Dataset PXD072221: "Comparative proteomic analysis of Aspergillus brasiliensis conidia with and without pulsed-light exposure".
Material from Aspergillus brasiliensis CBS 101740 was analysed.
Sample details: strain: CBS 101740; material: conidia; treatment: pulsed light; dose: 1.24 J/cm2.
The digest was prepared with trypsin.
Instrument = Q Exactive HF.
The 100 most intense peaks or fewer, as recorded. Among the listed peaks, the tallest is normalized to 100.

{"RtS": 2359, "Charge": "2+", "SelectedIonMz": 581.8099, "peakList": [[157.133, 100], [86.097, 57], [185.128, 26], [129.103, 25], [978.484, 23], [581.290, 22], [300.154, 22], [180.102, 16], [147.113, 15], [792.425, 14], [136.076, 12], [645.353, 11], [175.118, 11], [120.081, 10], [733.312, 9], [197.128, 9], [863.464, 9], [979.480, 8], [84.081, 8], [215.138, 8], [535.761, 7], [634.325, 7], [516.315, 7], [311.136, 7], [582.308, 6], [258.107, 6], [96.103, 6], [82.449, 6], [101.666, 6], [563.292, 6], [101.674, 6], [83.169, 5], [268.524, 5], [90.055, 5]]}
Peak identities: y1 (147.11) | y5 (516.32) | y6 (645.35) | y7 (792.43) | y8 (863.46) | y9 (978.48) | b2 (185.13) | b3 (300.15) | y1-H2O (129.10) | a2 (157.13) | imm. K-NH3 (84.08) | imm. L/I (86.10) | imm. F (120.08) | y9 isotope (979.48)
Likeliest peptide: AIDAFEAQAVK
ID confidence: firm
Modified residues: none
Mass error: +1.9 ppm
Intensity explained: 67%
Bond coverage: 6 of 10
Organism: Aspergillus brasiliensis
Observed mass: 1161.605 Da
Stretches of unproven order: A1-I2, A7-V10